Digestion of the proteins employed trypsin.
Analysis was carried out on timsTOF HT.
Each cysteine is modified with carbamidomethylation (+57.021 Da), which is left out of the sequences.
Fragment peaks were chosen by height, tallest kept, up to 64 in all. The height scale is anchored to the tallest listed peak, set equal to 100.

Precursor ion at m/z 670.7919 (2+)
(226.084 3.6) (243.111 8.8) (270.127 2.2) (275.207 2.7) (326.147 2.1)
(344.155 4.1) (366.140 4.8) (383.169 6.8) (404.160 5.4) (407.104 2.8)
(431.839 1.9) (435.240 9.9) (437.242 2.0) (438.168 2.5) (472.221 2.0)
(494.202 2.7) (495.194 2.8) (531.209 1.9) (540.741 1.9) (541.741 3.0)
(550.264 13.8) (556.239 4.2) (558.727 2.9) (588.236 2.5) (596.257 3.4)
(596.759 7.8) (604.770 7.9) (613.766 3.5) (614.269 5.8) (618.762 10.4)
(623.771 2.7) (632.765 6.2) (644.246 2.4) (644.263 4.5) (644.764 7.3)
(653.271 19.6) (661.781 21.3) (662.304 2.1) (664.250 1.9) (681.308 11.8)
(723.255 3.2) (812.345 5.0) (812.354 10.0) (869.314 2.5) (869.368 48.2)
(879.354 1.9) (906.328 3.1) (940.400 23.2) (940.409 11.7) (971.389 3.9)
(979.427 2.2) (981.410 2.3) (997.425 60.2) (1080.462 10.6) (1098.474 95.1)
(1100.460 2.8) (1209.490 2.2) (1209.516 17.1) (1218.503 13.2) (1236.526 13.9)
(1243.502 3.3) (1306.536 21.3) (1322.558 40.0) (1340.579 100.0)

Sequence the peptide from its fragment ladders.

The neutral mass is 1339.569 Da for the 2+ precursor at m/z 670.7919.

y series from the C-terminal end, starting value H2O + H+ (19.018):
y2 275.207: +256.189 = perhaps K + K
y3 435.240: +160.033 = C(+57.02)
y4 550.264: +115.024 = D
y5 681.308: +131.044 = M
y6 812.345: +131.037 = M
y7 869.368: +57.023 = G
y8 940.409: +71.041 = A
y9 997.425: +57.016 = G
y10 1098.474: +101.049 = T
Remaining mass between the last y ion and MH+: 242.10 = tentatively N + Q, order unknown

The b series is read from the N-terminus and starts from a proton (1.007):
b2 243.111: +242.104 = tentatively N + Q, order unknown
b3 344.155: +101.044 = T
b? 472.221: +128.066 = tentatively Q, or A + G, order unknown

These singly charged ions give only part of the sequence: [242.104 Da]TGAGMMDC[256.189 Da].

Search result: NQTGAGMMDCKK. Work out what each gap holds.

242.104 = NQ (calculated 242.102)
256.189 = KK (calculated 256.190)
Peptide mass: 1339.568 Da (calculated).

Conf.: near certain
Fragment ions:
b2-NH3: 226.084
b2: 243.111
y2: 275.207
b3-H2O: 326.147
b3: 344.155
b4-H2O: 383.169
int(DCK): 404.160
int(MDC): 407.104
y3: 435.240
b5: 472.221
y10-H2O^2: 540.741
y4: 550.264
y11-H2O^2: 604.770
y11^2: 613.766
precursor-H2O^2: 661.781
y5: 681.308
y6: 812.345
y7: 869.368
b9: 906.328
y8: 940.409
y9-H2O: 979.427
y9: 997.425
y10-H2O: 1080.462
y10: 1098.474
y11-NH3: 1209.516
precursor: 1340.579